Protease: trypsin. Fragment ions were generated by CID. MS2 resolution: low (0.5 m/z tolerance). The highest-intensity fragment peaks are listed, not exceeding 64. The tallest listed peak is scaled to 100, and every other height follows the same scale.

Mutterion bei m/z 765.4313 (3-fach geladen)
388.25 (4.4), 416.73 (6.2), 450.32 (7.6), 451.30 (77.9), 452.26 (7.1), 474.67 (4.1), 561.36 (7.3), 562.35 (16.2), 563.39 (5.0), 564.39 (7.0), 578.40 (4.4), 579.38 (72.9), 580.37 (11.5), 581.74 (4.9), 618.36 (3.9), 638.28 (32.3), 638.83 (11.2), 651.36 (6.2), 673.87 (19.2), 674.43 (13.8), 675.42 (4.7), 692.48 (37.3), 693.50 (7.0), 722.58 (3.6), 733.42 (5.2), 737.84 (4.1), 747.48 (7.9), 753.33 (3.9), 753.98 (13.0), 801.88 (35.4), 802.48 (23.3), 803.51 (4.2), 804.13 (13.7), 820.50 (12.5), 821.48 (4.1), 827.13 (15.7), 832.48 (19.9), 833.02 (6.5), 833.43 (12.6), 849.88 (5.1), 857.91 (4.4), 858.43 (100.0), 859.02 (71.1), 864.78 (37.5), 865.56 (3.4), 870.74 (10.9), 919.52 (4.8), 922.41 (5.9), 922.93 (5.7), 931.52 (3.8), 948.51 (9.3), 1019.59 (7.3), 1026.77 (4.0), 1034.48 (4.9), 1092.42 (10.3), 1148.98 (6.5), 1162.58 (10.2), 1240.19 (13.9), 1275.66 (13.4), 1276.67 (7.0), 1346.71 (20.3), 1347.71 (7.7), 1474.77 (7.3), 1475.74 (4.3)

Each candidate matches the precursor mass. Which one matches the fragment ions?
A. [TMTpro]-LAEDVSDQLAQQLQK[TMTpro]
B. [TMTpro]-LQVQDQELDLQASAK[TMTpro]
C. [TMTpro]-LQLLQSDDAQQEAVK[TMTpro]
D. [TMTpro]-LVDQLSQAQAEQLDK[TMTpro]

Answer: A
The counts of b and y ions that match are 16 for A, 1 for B, 1 for C and 1 for D.

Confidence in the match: 99%
Peak labels:
  858.43 b_13++
  451.30 y_1+
  579.38 y_2+
  692.48 y_3+
  801.88 b_12++
  638.28 b_9++
  1346.71 b_10+
  832.48 b_5+
  673.87 b_10++
  562.35 y_2-NH3+
  1275.66 b_9+
  820.50 y_4+
  580.37 y_2+ M+1
  1162.58 b_8+
  948.51 y_5+
  1347.71 b_10+ M+1
  1019.59 y_6+
  1474.77 b_11+
  561.36 y_2-H2O+
  452.26 y_1+ M+1
  693.50 y_3+ M+1
  1276.67 b_9+ M+1
  922.41 b_14++
  733.42 b_4+
  563.39 y_2-NH3+ M+1
  1034.48 b_7+
  581.74 b_8++
  919.52 b_6+
  1475.74 b_11+ M+1
  821.48 y_4+ M+1
  737.84 b_11++
  618.36 b_3+
  931.52 y_5-NH3+